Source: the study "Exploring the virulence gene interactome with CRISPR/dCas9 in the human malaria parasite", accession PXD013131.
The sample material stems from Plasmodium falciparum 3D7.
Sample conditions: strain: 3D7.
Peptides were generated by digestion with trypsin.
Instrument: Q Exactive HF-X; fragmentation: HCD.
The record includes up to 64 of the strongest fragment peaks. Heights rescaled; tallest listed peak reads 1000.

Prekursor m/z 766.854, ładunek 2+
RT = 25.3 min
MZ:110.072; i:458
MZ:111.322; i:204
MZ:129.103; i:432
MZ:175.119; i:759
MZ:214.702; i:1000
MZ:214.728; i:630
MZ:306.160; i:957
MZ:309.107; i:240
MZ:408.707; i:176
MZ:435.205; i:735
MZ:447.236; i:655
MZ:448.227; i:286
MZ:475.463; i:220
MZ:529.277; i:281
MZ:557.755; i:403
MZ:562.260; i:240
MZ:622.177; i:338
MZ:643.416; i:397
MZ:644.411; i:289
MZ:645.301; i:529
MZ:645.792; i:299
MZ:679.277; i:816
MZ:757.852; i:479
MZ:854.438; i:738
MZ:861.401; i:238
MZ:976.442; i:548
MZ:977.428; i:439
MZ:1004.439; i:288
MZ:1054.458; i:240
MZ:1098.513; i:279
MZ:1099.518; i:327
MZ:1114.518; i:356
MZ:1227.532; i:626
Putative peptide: KDREPIDEDEMR
Match probability: 0.99
Also possible: none
Mods: none
Formula: C61H101N19O25S
Calculated mass: 1531.6937 Da
Intensity explained: 42%
Protein match: DNA/RNA-binding protein ALBA1 (ALBA1, Q8IAX8)
Location: 3-14
Taxon: Plasmodium falciparum
Residues whose order the peaks leave open: K1-D2, R3-E4, P5-D7, E8-D9
Fragment assignments: 175.119 [y1]; 306.160 [y2]; 435.205 [y3]; 679.277 [y5]; 1004.439 [y8]; 645.301 [y10 2+]; 529.277 [b4]; 854.438 [b7]; 1098.513 [b9]; 757.852 [parent-H2O 2+]; 1099.518 [b9 M+1]